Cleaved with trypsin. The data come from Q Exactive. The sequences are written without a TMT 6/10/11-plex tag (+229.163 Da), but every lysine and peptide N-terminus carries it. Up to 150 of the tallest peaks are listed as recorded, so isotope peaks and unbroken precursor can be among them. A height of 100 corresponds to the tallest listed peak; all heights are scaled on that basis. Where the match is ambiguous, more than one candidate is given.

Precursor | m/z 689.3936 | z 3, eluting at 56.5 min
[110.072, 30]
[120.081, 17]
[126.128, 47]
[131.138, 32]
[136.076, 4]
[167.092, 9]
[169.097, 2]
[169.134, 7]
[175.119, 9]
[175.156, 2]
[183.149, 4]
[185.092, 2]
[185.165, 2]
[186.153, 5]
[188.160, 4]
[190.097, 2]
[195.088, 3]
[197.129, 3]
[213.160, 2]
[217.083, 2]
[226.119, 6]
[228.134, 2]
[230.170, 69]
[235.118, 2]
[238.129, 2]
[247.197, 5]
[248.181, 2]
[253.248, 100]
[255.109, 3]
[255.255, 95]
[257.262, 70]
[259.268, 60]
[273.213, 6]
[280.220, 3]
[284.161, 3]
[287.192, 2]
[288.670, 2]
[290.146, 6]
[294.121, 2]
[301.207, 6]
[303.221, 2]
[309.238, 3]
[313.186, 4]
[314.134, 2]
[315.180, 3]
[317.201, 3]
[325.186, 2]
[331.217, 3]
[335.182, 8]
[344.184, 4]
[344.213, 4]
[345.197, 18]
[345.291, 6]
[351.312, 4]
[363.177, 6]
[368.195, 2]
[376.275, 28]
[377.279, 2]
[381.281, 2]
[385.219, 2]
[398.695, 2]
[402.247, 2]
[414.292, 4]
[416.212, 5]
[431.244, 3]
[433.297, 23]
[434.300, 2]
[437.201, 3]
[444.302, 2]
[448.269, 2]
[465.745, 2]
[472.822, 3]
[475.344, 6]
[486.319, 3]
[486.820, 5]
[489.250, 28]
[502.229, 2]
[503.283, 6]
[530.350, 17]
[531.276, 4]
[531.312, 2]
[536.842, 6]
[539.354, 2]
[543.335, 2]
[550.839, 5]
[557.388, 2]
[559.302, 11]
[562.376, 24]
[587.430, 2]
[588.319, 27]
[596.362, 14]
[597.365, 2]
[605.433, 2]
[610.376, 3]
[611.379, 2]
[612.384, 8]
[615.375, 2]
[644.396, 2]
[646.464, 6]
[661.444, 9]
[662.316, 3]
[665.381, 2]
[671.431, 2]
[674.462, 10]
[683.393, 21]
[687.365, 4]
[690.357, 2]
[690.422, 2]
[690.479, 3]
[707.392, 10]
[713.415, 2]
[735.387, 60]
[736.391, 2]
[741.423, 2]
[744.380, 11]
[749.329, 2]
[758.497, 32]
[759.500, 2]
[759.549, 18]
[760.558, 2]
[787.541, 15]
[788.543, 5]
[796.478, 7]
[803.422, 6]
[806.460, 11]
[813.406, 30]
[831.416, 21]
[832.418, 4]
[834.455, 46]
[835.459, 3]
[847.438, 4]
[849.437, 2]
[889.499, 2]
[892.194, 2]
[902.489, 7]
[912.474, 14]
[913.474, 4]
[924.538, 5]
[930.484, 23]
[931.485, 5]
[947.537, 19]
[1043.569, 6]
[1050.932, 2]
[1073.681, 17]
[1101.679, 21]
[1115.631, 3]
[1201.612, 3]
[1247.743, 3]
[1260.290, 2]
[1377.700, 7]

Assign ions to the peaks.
[(126.128, "reporter ion"), (131.138, "reporter ion"), (136.076, "immonium Y"), (230.170, "intact tag"), (344.213, "b1"), (376.275, "y1"), (377.279, "y1 M+1"), (431.244, "b2"), (433.297, "y2"), (434.300, "y2 M+1"), (531.312, "a3"), (559.302, "b3"), (596.362, "y3"), (597.365, "y3 M+1"), (665.381, "y4-H2O"), (683.393, "y4"), (687.365, "b4"), (744.380, "b5"), (796.478, "y5"), (803.422, "a6"), (813.406, "b6-H2O"), (831.416, "b6"), (832.418, "b6 M+1"), (902.489, "a7"), (912.474, "b7-H2O"), (913.474, "b7-H2O M+1"), (924.538, "y7"), (930.484, "b7"), (931.485, "b7 M+1"), (1043.569, "b8")]

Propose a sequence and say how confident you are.
NSQQGSVLVGAISYGK 99%

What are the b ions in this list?
b1, b2, b3, b4, b5, b6, b7 and b8.

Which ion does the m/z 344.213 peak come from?
m/z 344.213 is due to b1, that is, the first residue (N), charge 1+.

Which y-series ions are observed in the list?
y1, y2, y3, y4, y5 and y7.